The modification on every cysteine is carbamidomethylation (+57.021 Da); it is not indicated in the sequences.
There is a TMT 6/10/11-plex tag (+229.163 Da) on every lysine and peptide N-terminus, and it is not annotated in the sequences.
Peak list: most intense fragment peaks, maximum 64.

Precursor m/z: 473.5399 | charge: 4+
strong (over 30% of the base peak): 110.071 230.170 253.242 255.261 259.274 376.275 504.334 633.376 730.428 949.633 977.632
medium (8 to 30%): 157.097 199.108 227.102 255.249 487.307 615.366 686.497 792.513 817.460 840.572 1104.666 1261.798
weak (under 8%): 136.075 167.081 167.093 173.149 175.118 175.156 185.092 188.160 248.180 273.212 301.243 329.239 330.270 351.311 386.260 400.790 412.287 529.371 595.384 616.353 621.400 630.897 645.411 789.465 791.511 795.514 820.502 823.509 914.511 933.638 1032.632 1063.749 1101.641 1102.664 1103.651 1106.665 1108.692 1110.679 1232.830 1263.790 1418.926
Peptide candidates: {"VKPGHPSPEQK": 0.99}
Elemental formula: C77[13C]12H146N19[15N]3O22
Calculated mass: 1890.1296 Da
Share of listed intensity explained: 48%
Cleavages seen: 9 of 10
Precursor neutral mass: 1890.130 Da
Ion assignments:
mz,ion
110.071,immonium H
230.170,intact tag
301.243,a1
329.239,b1
376.275,y1
487.307,y2-NH3
504.334,y2
615.366,y3-H2O
616.353,y3-NH3
633.376,y3
686.497,b2
730.428,y4
817.460,y5
840.572,b4
914.511,y6
949.633,a5
977.632,b5

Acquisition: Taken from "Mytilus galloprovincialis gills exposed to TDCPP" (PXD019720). Sample origin: Mytilus galloprovincialis. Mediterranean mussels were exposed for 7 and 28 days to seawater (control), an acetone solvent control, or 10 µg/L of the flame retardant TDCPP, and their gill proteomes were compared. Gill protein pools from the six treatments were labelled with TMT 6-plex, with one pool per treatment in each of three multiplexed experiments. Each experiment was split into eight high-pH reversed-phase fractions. Sample details: run type: fraction series; material: gills; mixed conditions: control, solvent control (acetone) and TDCPP 10 µg/L at 7 and 28 days; extract: high pH reversed-phase peptide fraction; fraction: fraction 7. Proteins were proteolysed with trypsin. Acquired on LTQ Orbitrap Elite.